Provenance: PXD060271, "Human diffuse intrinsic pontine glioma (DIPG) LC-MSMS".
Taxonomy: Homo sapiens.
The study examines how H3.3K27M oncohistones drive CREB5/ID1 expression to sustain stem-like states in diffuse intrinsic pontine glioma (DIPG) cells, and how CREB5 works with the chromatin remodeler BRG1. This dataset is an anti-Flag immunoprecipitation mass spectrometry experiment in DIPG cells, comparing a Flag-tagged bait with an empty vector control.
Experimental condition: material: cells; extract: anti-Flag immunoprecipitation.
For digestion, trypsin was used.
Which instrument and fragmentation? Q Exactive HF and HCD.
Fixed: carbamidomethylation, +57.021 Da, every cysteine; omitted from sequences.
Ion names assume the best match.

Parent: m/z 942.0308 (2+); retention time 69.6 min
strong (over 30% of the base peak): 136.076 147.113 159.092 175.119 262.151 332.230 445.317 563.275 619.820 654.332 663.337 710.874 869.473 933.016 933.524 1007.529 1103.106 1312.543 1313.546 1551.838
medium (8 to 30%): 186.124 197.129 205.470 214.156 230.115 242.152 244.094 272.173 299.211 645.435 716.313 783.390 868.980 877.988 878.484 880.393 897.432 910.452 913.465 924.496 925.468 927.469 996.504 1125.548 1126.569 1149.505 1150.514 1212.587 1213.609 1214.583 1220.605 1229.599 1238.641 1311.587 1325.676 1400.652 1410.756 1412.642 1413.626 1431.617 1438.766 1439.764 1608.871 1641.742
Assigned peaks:
  147.113 y1
  332.230 y3
  445.317 y4
  645.435 y6
  783.390 b6
  897.432 b7
  996.504 b8
  1125.548 b9
  563.275 b9++
  1238.641 b10
  619.820 b10++
  1325.676 b11
  663.337 b11++
  1438.766 b12
  1551.838 b13
  1608.871 b14
  868.980 b15++
  880.393 b7-NH3
  1220.605 b10-H2O
  654.332 b11-H2O++
  710.874 b12-H2O++
  1410.756 a12
  933.016 parent-H2O++
  933.524 parent-NH3++
  186.124 int. GK
  299.211 int. LGK
  1439.764 b12 M+1
Best hit: RDFNHINVELSLLGKK
Assignment confidence: 0.99
Theoretical neutral mass: 1882.0425 Da | Mass error: +2.4 ppm | Matched intensity: 46% | Source protein: Large ribosomal subunit protein uL6 (RPL9, P32969) | Protein positions: 36-51 | Protein's organism: Homo sapiens | Stretches of unproven order: R1-I6